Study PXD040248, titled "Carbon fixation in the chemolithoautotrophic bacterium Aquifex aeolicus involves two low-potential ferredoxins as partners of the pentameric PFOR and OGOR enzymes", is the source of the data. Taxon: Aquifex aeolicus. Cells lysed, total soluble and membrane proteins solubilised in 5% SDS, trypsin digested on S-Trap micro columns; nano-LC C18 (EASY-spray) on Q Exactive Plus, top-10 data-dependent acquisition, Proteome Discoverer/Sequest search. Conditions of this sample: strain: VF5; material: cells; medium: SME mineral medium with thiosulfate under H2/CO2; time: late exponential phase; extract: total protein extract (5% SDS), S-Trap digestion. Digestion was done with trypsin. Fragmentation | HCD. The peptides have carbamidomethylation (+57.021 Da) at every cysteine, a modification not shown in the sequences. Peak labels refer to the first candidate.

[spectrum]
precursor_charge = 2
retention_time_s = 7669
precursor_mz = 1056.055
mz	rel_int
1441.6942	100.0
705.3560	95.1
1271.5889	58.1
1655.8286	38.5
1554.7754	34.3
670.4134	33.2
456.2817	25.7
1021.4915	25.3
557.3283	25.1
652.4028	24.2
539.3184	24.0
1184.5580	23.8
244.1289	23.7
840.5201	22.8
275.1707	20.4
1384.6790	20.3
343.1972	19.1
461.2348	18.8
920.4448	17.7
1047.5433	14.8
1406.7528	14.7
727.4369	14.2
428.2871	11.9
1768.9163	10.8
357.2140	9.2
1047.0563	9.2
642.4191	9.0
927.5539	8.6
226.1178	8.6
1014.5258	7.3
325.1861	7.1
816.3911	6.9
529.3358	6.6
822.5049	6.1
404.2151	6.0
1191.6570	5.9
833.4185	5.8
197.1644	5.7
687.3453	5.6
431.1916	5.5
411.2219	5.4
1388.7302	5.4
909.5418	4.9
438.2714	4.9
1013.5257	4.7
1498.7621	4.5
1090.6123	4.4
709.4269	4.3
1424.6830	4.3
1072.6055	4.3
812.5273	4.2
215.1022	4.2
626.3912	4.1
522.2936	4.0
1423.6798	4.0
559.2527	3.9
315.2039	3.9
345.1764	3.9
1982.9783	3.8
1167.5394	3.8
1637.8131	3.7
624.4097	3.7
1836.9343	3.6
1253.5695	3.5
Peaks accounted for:
- y3 +GAK, 275.1707
- y4 +E, 404.2151
- y5 +G, 461.2348
- y7 +PF, 705.3560
- y8 +Q, 833.4185
- y9 +S, 920.4448
- y10 +T, 1021.4915
- y11 +Y, 1184.5580
- y12 +S, 1271.5889
- y13 +L, 1384.6790
- y14 +G, 1441.6942
- y15 +I, 1554.7754
- y16 +T, 1655.8286
- y17 +L, 1768.9163
- b2 +KD, 244.1289
- b3 +V, 343.1972
- b4 +L, 456.2817
- b5 +T, 557.3283
- b6 +I, 670.4134
- b7 +G, 727.4369
- b8 +L, 840.5201
- b9 +S, 927.5539
- b10 +Y, 1090.6123
- b11 +T, 1191.6570
- b13 +SQ, 1406.7528
- b17, 1836.9343
- y7-H2O, 687.3453
- y8-NH3, 816.3911
- y11-NH3, 1167.5394
- y12-H2O, 1253.5695
- y14-H2O, 1423.6798
- y16-H2O, 1637.8131
- b2-H2O, 226.1178
- b3-H2O, 325.1861
- b4-H2O, 438.2714
- b5-H2O, 539.3184
- b6-H2O, 652.4028
- b7-H2O, 709.4269
- b8-H2O, 822.5049
- b9-H2O, 909.5418
- b10-H2O, 1072.6055
- b13-H2O, 1388.7302
- a3, 315.2039
- a4, 428.2871
- a5, 529.3358
- a6, 642.4191
- a8, 812.5273
- p-H2O++, 1047.0563
- p-NH3++, 1047.5433
- int DV, 215.1022
- int PFGE, 431.1916
- int PFGEGA, 559.2527
- y14-H2O isotope, 1424.6830
ID: KDVLTIGLSYTSQPFGEGAK (0.99)
Modified residues: none
Formula: C95H151N23O31
Explained intensity: 94%
Species: Aquifex aeolicus
Residues whose order the peaks leave open: K1-D2, P14-F15, G18-K20